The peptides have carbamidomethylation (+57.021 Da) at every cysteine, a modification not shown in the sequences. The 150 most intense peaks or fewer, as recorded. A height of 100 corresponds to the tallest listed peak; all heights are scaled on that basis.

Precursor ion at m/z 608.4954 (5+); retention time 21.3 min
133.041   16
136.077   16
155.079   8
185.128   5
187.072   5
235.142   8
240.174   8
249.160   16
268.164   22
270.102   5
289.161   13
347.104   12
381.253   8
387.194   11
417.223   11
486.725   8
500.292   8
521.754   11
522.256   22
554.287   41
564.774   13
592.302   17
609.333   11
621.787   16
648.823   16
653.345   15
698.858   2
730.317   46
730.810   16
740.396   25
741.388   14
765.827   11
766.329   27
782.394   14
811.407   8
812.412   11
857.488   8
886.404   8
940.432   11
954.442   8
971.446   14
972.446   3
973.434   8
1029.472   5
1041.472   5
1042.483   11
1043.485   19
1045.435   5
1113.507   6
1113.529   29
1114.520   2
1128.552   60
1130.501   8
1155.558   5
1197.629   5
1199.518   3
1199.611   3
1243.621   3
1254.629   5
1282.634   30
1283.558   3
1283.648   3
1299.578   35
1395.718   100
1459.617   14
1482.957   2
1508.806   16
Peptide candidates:
1. KNEKGEDEVVPGLLACGEAACASVHGANR, 99%
Modifications: only the fixed ones; Chemical formula: C124H204N40O45S2; Cleavages seen: 17 of 28; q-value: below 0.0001; Order taken from the database: K1-K4, G5-V9, P11-G12, A22-S23, G26-A27, N28-R29
Annotation:
  185.13 int. LA
  187.07 int. GE
  268.16 int. PGL
  289.16 y2
  347.10 int. CGE
  417.22 y4
  500.29 b4
  521.75 y10^2+
  554.29 y5
  564.77 b10^2+
  621.79 y12^2+
  653.35 y6
  730.32 y14^2+
  765.83 y15^2+
  811.41 y8
  971.45 y9
  972.45 y9 iso1
  1029.47 b9
  1042.48 y10
  1113.53 y11
  1128.55 b10
  1254.63 a12
  1282.63 b12
  1283.65 b12 iso1
  1299.58 y13
  1395.72 b13
  1459.62 y14
  1508.81 b14

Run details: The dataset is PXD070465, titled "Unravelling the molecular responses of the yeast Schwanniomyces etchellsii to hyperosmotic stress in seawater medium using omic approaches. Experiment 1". Sample details: organism: Schwanniomyces etchellsii; strain: CECT 11406; material: yeast cells. enzyme=trypsin. Instrument: TripleTOF 6600+.